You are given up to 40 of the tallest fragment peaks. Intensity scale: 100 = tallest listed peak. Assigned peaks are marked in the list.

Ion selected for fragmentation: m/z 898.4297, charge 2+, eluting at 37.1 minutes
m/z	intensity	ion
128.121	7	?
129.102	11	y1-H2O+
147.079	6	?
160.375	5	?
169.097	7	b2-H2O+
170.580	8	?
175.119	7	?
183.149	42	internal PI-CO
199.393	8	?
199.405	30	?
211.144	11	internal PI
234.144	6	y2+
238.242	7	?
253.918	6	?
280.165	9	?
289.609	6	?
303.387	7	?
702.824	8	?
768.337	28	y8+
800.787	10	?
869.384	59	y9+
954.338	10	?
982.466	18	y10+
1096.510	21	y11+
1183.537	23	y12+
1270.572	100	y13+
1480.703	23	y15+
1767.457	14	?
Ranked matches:
* VSEPISSNLTSASSSDSK [0.90]
Chemical formula: C72H122N20O33
Precursor error: -1.9 ppm
Neutral mass: 1794.845 Da
Order not fixed by the main ion series: V1-E3, P4-I5, S11-D16, S17-K18

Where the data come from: This one is from Schistosoma mansoni. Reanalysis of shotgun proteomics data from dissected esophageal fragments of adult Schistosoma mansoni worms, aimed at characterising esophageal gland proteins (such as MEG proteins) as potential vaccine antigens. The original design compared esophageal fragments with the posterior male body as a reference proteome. Sample details: material: esophageal fragment of adult worm; time: adult, 45 days after mouse infection. The protease here was trypsin. Spectra were acquired on Q Exactive HF.